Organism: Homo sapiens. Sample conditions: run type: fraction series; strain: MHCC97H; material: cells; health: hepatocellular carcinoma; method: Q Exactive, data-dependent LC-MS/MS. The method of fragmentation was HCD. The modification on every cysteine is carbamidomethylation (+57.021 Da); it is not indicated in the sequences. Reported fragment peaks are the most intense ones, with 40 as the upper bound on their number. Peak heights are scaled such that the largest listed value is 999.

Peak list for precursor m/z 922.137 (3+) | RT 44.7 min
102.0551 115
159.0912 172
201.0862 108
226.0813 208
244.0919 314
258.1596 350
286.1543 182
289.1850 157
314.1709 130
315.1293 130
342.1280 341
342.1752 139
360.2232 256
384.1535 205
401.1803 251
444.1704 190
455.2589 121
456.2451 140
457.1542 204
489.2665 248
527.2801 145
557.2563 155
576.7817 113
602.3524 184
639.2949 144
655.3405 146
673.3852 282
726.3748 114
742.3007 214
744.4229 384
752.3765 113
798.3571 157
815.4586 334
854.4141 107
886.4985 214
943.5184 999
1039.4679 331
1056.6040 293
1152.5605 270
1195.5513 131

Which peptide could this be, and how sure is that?
WVDPEDPTVIAENELLGAAAAIEAAAK (almost certain)

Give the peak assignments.
289.1850 [y3]; 360.2232 [y4]; 489.2665 [y5]; 602.3524 [y6]; 673.3852 [y7]; 744.4229 [y8]; 815.4586 [y9]; 886.4985 [y10]; 943.5184 [y11]; 1056.6040 [y12]; 286.1543 [b2]; 401.1803 [b3]; 742.3007 [b6]; 1039.4679 [b9]; 1152.5605 [b10]; 258.1596 [a2]; 201.0862 [internal AE]; 226.0813 [internal EN-18]; 244.0919 [internal EN]; 314.1709 [internal IAE]; 315.1293 [internal AEN]; 342.1280 [internal DPE]; 444.1704 [internal AENE]; 457.1542 [internal DPED]; 639.2949 [internal PEDPTV]; 102.0551 [immonium E]; 159.0912 [immonium W]

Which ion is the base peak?
m/z 943.5184: y11, the last 11 residues (GAAAAIEAAAK), charge 1+.